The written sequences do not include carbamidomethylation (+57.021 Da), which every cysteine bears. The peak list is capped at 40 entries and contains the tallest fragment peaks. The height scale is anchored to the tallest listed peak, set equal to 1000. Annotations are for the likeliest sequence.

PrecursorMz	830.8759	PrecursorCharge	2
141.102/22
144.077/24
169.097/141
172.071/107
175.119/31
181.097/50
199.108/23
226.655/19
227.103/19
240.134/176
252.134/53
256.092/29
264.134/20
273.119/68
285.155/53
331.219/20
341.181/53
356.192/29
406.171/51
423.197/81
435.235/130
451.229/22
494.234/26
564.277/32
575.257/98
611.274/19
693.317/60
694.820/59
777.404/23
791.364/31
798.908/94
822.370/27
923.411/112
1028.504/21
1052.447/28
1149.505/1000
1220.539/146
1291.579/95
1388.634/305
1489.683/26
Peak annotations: 141.102 int. PA-CO; 144.077 a1; 169.097 int. PA; 172.071 b1; 175.119 y1; 181.097 int. TP-H2O; 199.108 int. TP; 227.103 int. PE; 240.134 int. PAA; 256.092 b2-NH3; 273.119 b2; 341.181 int. TPAA; 423.197 b4-H2O; 435.235 y3; 494.234 b5-H2O; 564.277 y4; 575.257 y9²⁺; 693.317 y5; 694.820 y12²⁺; 822.370 y6; 923.411 y7; 1052.447 y8; 1149.505 y9; 1220.539 y10; 1291.579 y11; 1388.634 y12; 1489.683 y13
Top candidate: (carb)-QTPAAPETEEEPYR, probability 85%; or something else, probability 15%
Theoretical neutral mass: 1659.7376 Da
Mass error: -0.2 ppm
Share of listed intensity explained: 87%
Cleavages seen: 12 of 13
Order not fixed by the main ion series: P12-Y13

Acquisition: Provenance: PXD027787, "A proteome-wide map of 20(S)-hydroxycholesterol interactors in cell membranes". The sample was sourced from Mus musculus. Recorded for this sample: strain: NIH3T3; material: cell lysate; extract: biotinylated 20(S)-hydroxycholesterol probe pulldown. Proteins were cut into peptides with trypsin. Dissociation method: HCD.